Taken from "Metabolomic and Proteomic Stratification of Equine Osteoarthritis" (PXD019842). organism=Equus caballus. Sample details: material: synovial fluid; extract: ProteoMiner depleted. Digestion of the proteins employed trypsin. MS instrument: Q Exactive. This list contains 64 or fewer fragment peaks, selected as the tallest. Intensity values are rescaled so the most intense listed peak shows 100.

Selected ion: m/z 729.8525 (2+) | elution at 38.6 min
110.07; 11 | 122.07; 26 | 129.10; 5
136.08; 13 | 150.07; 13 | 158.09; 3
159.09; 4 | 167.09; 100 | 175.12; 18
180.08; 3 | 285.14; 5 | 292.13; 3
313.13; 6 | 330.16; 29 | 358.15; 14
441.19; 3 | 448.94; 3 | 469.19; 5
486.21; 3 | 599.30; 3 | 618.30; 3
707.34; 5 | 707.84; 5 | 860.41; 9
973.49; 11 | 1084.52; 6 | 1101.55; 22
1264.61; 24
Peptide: H(cam)YQINQQWER
Assignment confidence: moderate
Alternative assignments: (cam)-HYQINQQWER - very weak
The peaks do not settle the modification site.
Organism: Equus caballus
Neutral mass: 1457.690 Da
Matched peaks, taking the likeliest candidate:
| m/z | ion |
|---|---|
| 110.07 | immonium H |
| 136.08 | immonium Y |
| 158.09 | y(1)-NH3 |
| 159.09 | immonium W |
| 167.09 | a(1) |
| 175.12 | y(1) |
| 292.13 | int. YQ |
| 330.16 | a(2) |
| 358.15 | b(2) |
| 469.19 | b(3)-NH3 |
| 486.21 | b(3) |
| 599.30 | b(4) |
| 618.30 | y(4) |
| 860.41 | y(6) |
| 973.49 | y(7) |
| 1084.52 | y(8)-NH3 |
| 1101.55 | y(8) |
| 1264.61 | y(9) |